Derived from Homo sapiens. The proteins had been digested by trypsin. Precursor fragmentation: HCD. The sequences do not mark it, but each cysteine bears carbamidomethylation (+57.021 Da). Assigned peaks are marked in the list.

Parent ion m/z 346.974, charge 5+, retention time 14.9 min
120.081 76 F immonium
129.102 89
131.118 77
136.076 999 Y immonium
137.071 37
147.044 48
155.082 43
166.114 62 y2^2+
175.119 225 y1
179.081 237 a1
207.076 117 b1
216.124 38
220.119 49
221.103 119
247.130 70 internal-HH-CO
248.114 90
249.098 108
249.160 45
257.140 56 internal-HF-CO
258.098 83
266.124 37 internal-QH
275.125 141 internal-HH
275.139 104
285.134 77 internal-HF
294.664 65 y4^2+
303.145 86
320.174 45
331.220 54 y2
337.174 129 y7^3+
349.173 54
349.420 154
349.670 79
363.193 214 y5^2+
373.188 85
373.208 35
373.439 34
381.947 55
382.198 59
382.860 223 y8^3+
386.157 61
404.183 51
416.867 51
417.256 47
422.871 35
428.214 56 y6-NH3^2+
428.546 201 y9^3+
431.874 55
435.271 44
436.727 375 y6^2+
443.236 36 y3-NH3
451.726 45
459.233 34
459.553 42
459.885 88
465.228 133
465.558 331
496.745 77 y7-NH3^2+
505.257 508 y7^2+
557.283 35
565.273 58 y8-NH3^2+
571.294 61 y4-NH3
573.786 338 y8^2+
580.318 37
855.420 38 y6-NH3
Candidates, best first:
- (carb)-YLQHHHFHQERR | confident
Chemical formula: C76H107N29O19 | Theoretical neutral mass: 1729.8298 Da | Matched intensity: 63% | Bonds covered: 9 of 11 | Precursor neutral mass: 1729.834 Da | Residues whose order the peaks leave open: L2-Q3, Q9-E10